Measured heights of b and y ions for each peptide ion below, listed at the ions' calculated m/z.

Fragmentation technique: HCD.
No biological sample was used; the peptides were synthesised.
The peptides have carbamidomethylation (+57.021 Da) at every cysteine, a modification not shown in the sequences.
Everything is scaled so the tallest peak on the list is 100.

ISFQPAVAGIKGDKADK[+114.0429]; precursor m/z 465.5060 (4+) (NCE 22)
201.123[5.0] <b2+>
330.186[2.0] <y8+++>
372.872[6.0] <y10+++>
405.895[6.0] <y11+++>
438.233[3.0] <y7++>
461.925[12.0] <y13+++>
476.250[32.0] <b4+>
494.775[3.0] <y8++>
495.280[2.0] <b15+++>
504.611[3.0] <y14+++>
523.285[36.0] <y9++>
553.634[3.0] <y15+++>
558.804[90.0] <y10++>
573.303[16.0] <b5+>
575.315[2.0] <y4+>
582.644[4.0] <y16+++>
608.338[100.0] <y11++>
643.857[6.0] <y12++>
644.340[26.0] <b6+>
692.383[34.0] <y13++>
743.409[7.0] <b7+>
747.363[4.0] <y6+>
756.412[5.0] <y14++>
875.458[2.0] <y7+>

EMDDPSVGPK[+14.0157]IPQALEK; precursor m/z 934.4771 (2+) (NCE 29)
147.113[4.0] <y1+>
276.155[7.0] <y2+>
389.239[4.0] <y3+>
460.277[4.0] <y4+>
491.144[1.0] <b4+>
547.832[1.0] <y10++>
675.229[1.0] <b6+>
685.388[11.0] <y6+>
689.409[100.0] <y13++>
740.361[1.0] <b14++>
746.922[10.0] <y14++>
774.297[4.0] <b7+>
796.903[3.0] <b15++>
804.436[2.0] <y15++>
831.319[2.0] <b8+>
861.424[3.0] <b16++>
869.956[3.0] <y16++>
1037.635[4.0] <y9+>
1094.657[13.0] <y10+>
1183.566[8.0] <b11+>
1377.810[4.0] <y13+>
1408.678[1.0] <b13+>
1479.715[3.0] <b14+>
1592.799[4.0] <b15+>

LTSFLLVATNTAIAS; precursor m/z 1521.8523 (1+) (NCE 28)
449.239[33.0] <b4+>
562.324[87.0] <b5+>
675.408[81.0] <b6+>
774.476[100.0] <b7+>
845.513[58.0] <b8+>
946.561[33.0] <b9+>
1060.604[15.0] <b10+>
1161.651[65.0] <b11+>
1232.688[32.0] <b12+>
1345.773[16.0] <b13+>

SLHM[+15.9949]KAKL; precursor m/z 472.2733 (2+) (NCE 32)
132.102[31.0] <y1+>
201.123[24.0] <b2+>
260.197[38.0] <y2+>
338.182[59.0] <b3+>
372.215[100.0] <y6++>
406.726[40.0] <b7++>
428.757[24.0] <y7++>
459.329[26.0] <y4+>
485.218[16.0] <b4+>
606.364[35.0] <y5+>
613.313[17.0] <b5+>
684.350[21.0] <b6+>
743.423[37.0] <y6+>

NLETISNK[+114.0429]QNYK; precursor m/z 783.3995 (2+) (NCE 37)
147.113[22.0] <y1+>
228.134[100.0] <b2+>
310.176[17.0] <y2+>
357.177[49.0] <b3+>
424.219[30.0] <y3+>
458.225[16.0] <b4+>
552.278[34.0] <y4+>
794.416[31.0] <y5+>
908.458[30.0] <y6+>
995.490[78.0] <y7+>
1108.575[34.0] <y8+>
1209.622[32.0] <y9+>
1338.665[22.0] <y10+>

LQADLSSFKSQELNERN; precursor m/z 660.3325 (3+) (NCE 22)
242.150[44.0] <b2+>
313.187[8.0] <b3+>
428.214[4.0] <b4+>
532.247[3.0] <y4+>
541.298[4.0] <b5+>
559.283[2.0] <y9++>
628.330[1.0] <b6+>
632.818[3.0] <y10++>
645.331[3.0] <y5+>
667.833[2.0] <b12++>
676.334[8.0] <y11++>
719.850[20.0] <y12++>
774.374[2.0] <y6+>
776.392[10.0] <y13++>
833.905[19.0] <y14++>
869.424[100.0] <y15++>
933.453[5.0] <y16++>
989.465[2.0] <y8+>

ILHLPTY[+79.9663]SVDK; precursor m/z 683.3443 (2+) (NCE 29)
147.113[10.0] <y1+>
227.175[1.0] <b2+>
262.140[7.0] <y2+>
364.234[63.0] <b3+>
448.240[2.0] <y4+>
477.318[23.0] <b4+>
570.260[44.0] <y9++>
626.802[12.0] <y10++>
691.270[1.0] <y5+>
792.318[2.0] <y6+>
889.370[100.0] <y7+>
1002.454[30.0] <y8+>
1139.513[7.0] <y9+>
1219.576[5.0] <b10+>

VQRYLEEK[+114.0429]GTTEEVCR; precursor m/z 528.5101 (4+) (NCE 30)
175.119[22.0] <y1+>
217.613[5.0] <y3++>
228.134[8.0] <b2+>
274.153[4.0] <b4++>
330.695[4.0] <b5++>
335.150[52.0] <y2+>
384.235[10.0] <b3+>
395.216[6.0] <b6++>
434.218[72.0] <y3+>
459.738[4.0] <b7++>
547.299[15.0] <b4+>
563.261[100.0] <y4+>
580.807[7.0] <b8++>
597.283[14.0] <y9++>
609.317[3.0] <b9++>
646.307[8.0] <b15+++>
661.804[7.0] <y10++>
671.322[13.0] <y15+++>
692.303[49.0] <y5+>
710.365[3.0] <b11++>
726.325[5.0] <y11++>
789.425[20.0] <b6+>
793.351[23.0] <y6+>
839.408[5.0] <b13++>
894.399[6.0] <y7+>
918.468[14.0] <b7+>
951.420[21.0] <y8+>
1160.606[3.0] <b8+>

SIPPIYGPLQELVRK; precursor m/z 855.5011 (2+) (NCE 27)
706.917[2.0] <y12++>
755.443[100.0] <y13++>
982.604[1.0] <y8+>
1039.626[2.0] <y9+>
1202.689[2.0] <y10+>
1412.826[3.0] <y12+>
1509.879[1.0] <y13+>

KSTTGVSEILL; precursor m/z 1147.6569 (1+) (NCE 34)
216.134[8.0] <b2+>
245.186[4.0] <y2+>
317.182[10.0] <b3+>
418.230[22.0] <b4+>
475.251[14.0] <b5+>
574.320[74.0] <b6+>
661.352[25.0] <b7+>
790.394[91.0] <b8+>
903.478[100.0] <b9+>
1016.562[55.0] <b10+>